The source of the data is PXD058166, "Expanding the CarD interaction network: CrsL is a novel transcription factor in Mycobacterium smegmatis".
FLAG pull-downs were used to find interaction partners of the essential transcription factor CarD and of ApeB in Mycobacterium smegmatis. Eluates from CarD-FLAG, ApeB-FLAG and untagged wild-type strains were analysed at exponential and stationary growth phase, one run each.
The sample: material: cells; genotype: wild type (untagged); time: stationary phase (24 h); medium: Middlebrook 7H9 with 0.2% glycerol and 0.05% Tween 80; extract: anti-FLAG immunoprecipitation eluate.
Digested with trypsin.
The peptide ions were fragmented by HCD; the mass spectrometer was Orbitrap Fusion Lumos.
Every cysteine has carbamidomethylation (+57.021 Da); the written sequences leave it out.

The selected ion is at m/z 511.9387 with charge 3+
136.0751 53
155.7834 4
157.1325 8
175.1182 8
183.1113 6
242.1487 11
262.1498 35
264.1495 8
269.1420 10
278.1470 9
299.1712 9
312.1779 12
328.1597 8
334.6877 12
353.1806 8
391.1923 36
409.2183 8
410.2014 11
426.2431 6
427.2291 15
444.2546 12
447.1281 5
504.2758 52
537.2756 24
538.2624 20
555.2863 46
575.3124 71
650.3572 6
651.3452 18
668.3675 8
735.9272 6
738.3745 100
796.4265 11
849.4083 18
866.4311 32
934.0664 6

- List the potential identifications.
  * QVAQQLQYAIESR: firm

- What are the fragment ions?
  136.08 [imm Y]; 175.12 [y1]; 242.15 [int(QL)]; 262.15 [y2]; 299.17 [b3]; 328.16 [int(AQQ)]; 391.19 [y3]; 409.22 [b4-H2O]; 410.20 [b4-NH3]; 427.23 [b4]; 504.28 [y4]; 537.28 [b5-H2O]; 538.26 [b5-NH3]; 555.29 [b5]; 575.31 [y5]; 650.36 [b6-H2O]; 651.35 [b6-NH3]; 668.37 [b6]; 738.37 [y6]; 796.43 [b7]; 849.41 [y7-NH3]; 866.43 [y7]

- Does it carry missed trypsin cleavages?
  None.

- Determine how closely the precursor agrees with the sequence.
  We calculate m/z 511.9388, so the error is -0.3 ppm.